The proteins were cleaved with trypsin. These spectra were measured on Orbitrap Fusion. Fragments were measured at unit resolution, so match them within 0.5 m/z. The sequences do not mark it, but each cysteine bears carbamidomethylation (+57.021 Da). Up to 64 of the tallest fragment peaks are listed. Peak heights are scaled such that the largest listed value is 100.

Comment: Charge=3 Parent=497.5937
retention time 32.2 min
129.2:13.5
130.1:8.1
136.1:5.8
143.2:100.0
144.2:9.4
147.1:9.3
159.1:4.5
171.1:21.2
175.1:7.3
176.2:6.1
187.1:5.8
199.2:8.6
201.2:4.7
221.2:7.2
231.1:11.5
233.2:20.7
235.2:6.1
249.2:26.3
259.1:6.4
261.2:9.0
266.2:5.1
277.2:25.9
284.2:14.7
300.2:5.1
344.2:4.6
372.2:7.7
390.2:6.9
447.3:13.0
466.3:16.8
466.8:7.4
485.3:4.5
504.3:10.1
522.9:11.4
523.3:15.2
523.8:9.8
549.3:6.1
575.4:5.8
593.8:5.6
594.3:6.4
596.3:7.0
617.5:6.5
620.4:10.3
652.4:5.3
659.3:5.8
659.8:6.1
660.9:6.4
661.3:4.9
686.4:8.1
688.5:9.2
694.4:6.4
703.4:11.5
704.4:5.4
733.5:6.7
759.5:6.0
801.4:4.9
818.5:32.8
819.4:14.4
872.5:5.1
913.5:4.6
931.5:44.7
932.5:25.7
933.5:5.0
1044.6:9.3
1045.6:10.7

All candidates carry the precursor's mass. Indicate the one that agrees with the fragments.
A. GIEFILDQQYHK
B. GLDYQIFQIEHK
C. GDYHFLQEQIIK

Answer: A

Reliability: 99%
Ions assigned: y1-H2O 129.2; imm Y 136.1; a2 143.2; y1 147.1; b2 171.1; y2-H2O 266.2; y2 284.2; b3 300.2; y3 or b4 447.3; y7²⁺ 466.3; y8²⁺ or b9²⁺ 522.9; y4 575.4; y9²⁺ 596.3; y10²⁺ 660.9; y5-NH3 686.4; y5 703.4; y5+i 704.4; y6 818.5; y6+i 819.4; y7-H2O 913.5; y7 931.5; y7+i 932.5; y8 or b9 1044.6